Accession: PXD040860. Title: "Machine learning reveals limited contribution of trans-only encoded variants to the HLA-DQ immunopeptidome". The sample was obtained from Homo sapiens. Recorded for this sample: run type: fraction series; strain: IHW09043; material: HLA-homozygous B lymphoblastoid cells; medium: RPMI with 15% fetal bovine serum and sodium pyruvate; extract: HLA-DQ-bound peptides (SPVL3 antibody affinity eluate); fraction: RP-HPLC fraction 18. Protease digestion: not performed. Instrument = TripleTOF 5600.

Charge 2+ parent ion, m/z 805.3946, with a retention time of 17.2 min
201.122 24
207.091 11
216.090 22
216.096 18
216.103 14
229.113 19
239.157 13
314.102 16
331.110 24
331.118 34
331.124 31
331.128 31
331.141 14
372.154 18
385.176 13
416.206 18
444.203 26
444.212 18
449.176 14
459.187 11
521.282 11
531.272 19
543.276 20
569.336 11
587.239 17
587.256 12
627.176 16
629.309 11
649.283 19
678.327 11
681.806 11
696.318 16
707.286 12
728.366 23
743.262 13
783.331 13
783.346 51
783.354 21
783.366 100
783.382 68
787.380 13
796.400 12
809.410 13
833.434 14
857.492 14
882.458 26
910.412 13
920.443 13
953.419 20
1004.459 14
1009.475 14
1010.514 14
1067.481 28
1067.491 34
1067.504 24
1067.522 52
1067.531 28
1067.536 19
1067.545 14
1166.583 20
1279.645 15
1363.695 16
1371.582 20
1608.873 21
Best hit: SQDLVGGAVPVQSHSE (prob. 0.99)
Mods: none
Elemental formula: C67H108N20O26
Monoisotopic mass: 1608.7744 Da
Mass error: +0.2 ppm
Share of listed intensity explained: 27%
Cleavages seen: 9 of 15
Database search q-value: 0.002
Source protein: Tumor necrosis factor receptor superfamily member 19 (TNFRSF19, Q9NS68)
Organism: Homo sapiens
Observed mass: 1608.775 Da
Stretches of unproven order: S1-Q2, G6-A8, P10-V11, H14-E16
Peak assignments: 216.096 (b2), 314.102 (b3-17), 331.124 (b3), 372.154 (y3), 444.212 (b4), 459.187 (y4), 543.276 (b5), 587.239 (y5), 728.366 (b8), 783.366 (y7), 796.400 (precursor-18(2+)), 809.410 (b9-18), 1067.504 (y11), 1166.583 (y12), 1279.645 (y13)